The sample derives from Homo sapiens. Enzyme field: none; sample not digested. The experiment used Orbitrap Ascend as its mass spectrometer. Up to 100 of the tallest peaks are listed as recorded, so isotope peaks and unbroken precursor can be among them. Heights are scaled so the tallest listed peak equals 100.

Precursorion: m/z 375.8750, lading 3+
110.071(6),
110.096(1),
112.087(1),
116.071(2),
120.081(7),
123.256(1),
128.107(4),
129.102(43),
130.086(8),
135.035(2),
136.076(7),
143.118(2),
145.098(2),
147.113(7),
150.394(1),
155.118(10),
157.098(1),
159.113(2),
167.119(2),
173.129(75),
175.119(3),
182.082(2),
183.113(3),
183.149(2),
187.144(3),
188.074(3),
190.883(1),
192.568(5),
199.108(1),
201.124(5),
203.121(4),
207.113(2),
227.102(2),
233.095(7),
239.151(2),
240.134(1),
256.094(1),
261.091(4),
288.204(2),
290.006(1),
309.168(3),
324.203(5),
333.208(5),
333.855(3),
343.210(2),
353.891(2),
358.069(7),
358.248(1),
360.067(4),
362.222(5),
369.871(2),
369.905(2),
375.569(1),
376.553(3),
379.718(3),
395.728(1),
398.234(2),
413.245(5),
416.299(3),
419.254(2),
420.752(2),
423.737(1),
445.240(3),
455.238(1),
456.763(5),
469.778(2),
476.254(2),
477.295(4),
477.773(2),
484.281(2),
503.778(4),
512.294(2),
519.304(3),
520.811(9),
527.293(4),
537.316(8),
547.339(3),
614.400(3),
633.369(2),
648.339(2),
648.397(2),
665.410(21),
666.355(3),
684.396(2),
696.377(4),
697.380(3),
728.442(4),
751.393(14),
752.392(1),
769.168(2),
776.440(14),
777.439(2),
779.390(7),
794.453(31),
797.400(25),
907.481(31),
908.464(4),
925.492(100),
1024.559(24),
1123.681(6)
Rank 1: TVMEKRSFK
Probability correct: 0.99
Formula: C49H84N14O14S
Theoretical neutral mass: 1124.6012 Da
Intensity explained: 63%
Measured neutral mass: 1124.603 Da
Order not fixed by the main ion series: R6-F8
Fragment annotation: 112.09 R-17 immonium, 120.08 F immonium, 129.10 y1-18, 130.09 y1-17, 147.11 y1, 173.13 a2, 183.11 b2-18, 201.12 b2, 233.10 internal ME-28, 261.09 internal ME, 309.17 y7^3, 324.20 y5-18^2, 333.21 y5^2, 369.87 prec-18^3, 503.78 y8-18^2, 519.30 y4-18, 537.32 y4, 665.41 y5, 776.44 y6-18, 777.44 y6-18+i, 794.45 y6, 907.48 y7-18, 908.46 y7-17, 925.49 y7, 1024.56 y8